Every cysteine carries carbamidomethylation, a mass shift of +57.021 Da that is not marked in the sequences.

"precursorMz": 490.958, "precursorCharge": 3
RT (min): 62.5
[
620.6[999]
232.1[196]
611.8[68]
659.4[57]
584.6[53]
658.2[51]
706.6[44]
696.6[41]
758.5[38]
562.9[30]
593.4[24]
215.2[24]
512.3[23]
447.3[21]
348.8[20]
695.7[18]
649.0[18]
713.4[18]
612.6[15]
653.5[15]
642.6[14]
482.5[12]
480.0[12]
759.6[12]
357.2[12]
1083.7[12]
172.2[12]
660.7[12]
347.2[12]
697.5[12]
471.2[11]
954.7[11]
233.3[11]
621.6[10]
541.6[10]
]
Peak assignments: 232.1: y2, 713.4: y6, 593.4: y10^2+, 658.2: y11^2+, 512.3: b4, 659.4: b5, 758.5: b6, 562.9: b9^2+, 620.6: b10^2+, 215.2: y2-17, 584.6: y10-18^2+, 759.6: b6 13C
Match: RELIFVPLRDGR
Match probability: 99%
PTMs: none | Molecular formula: C66H111N21O17 | Theoretical neutral mass: 1469.8467 Da | Bond coverage: 7 of 11 | Protein: Small ribosomal subunit protein uS5 (rpsE, B5ZYV2) | Organism: Rhizobium leguminosarum | Observed mass: 1469.852 Da

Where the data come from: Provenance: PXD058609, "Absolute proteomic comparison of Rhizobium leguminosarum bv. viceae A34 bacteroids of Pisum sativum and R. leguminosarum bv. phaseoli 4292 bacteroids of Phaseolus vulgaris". Experimental condition: material: root nodule bacteroids. Protein cleavage by trypsin. How were the spectra acquired? On LTQ Orbitrap, using CID. Low-resolution MS/MS; allow 0.5 m/z on fragment masses.